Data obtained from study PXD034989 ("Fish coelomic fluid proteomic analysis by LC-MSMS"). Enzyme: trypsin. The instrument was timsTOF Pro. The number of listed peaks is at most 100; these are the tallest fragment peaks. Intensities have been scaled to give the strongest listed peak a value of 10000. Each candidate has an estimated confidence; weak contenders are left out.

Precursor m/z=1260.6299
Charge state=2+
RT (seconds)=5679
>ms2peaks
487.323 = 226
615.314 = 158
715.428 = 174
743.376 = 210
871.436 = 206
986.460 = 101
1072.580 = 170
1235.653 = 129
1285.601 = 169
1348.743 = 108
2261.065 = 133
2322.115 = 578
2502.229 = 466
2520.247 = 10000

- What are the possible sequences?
  VVGMDLQQDADIYDLEVEQVLK
P(correct): 99%
Runners-up: none close

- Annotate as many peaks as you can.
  [(487.323, "y4"), (615.314, "b6"), (715.428, "y6"), (743.376, "b7"), (871.436, "b8"), (986.460, "b9"), (1072.580, "y9"), (1235.653, "y10"), (1285.601, "b12"), (1348.743, "y11"), (2261.065, "b20"), (2322.115, "y20"), (2520.247, "parent")]

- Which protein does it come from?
  Complement C3 (Q9YIB0, Cyprinus carpio), residues 1528 to 1549; the same sequence is also encoded elsewhere (other genes: 4).

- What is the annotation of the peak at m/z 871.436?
  m/z 871.436 is labelled b8, which refers to the first 8 residues (VVGMDLQQ), charge 1+.